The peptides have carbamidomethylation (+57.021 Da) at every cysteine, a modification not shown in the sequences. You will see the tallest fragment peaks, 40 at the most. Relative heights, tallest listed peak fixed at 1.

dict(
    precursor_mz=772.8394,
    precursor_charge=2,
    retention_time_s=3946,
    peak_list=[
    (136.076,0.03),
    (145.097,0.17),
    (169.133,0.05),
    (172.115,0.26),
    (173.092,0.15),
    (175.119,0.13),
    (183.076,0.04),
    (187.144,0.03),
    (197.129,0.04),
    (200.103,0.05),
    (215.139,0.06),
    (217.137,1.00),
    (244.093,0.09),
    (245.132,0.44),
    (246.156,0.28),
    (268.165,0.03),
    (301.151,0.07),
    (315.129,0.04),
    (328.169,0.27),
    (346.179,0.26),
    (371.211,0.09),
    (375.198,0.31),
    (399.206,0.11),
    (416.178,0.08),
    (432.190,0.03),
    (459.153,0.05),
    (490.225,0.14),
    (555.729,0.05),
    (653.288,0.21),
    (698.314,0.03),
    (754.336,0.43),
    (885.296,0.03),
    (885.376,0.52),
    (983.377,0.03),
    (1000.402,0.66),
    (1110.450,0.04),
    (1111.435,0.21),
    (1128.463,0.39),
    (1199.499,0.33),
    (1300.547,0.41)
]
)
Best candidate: MLTAQDMTYDEAR (0.99)
Modifications: none
Molecular formula: C63H101N17O24S2
Mass error: -0.3 ppm
Intensity explained: 92%
Fragment matches: 136.076 = imm(Y), 145.097 = TA-CO internal, 173.092 = TA internal, 175.119 = y1, 187.144 = LT-CO internal, 197.129 = LT-H2O internal, 200.103 = AQ internal, 215.139 = LT internal, 217.137 = a2, 244.093 = QD internal, 245.132 = b2, 246.156 = y2, 301.151 = TAQ internal, 315.129 = AQD internal, 328.169 = b3-H2O, 346.179 = b3, 375.198 = y3, 399.206 = b4-H2O, 416.178 = TAQD internal, 490.225 = y4, 555.729 = y9-H2O 2+, 653.288 = y5, 698.314 = y12-H2O 2+, 754.336 = y6, 885.376 = y7, 983.377 = y8-NH3, 1000.402 = y8, 1110.450 = y9-H2O, 1111.435 = y9-NH3, 1128.463 = y9, 1199.499 = y10, 1300.547 = y11

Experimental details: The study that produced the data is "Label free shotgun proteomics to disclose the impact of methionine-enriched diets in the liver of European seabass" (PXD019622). Sample from Dicentrarchus labrax. Conditions of this sample: material: liver; time: 85 days of feeding. The proteins had been digested by trypsin. Spectrometer: Q Exactive.